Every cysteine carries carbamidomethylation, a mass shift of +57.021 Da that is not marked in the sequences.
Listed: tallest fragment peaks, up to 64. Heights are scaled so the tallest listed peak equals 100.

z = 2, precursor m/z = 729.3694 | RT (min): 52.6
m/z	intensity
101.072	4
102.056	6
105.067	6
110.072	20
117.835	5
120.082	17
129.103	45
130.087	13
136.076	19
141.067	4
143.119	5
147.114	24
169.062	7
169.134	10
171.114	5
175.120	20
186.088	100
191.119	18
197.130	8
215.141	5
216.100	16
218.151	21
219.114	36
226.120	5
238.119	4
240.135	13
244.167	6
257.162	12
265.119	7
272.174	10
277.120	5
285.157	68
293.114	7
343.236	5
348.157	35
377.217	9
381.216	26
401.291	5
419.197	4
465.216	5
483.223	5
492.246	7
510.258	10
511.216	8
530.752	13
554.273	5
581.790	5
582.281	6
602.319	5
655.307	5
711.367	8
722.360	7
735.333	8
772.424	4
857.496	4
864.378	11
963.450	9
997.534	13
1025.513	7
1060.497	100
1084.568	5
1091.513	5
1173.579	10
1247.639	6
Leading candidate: ANVLPVENEDTTR
Confidence: secure, 99%
Modified residues: none | Formula: C60H100N18O24 | Mass error: +5.8 ppm | Protein match: Divalent metal ion transporter (SMF3, Q5ACZ8) | Species: Candida albicans | Residues whose order the peaks leave open: A1-N2, N8-E9
Assigned peaks:
imm E: 102.056
b2-NH3: 169.062
internal-PV-CO: 169.134
y1: 175.120
b2: 186.088
internal-PV: 197.130
a3: 257.162
b3: 285.157
y3: 377.217
b4-NH3: 381.216
y4: 492.246
y9++: 530.752
y6: 735.333
y7: 864.378
y8: 963.450
y9: 1060.497
y10: 1173.579

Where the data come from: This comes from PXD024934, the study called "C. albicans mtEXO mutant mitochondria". The sample was prepared from Candida albicans. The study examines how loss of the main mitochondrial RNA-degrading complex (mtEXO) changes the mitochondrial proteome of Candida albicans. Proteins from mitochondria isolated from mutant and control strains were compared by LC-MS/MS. Sample conditions: material: isolated mitochondria; extract: FASP trypsin digest. Digestion of the proteins employed trypsin. Acquisition details: instrument LTQ Orbitrap Elite, fragmentation HCD.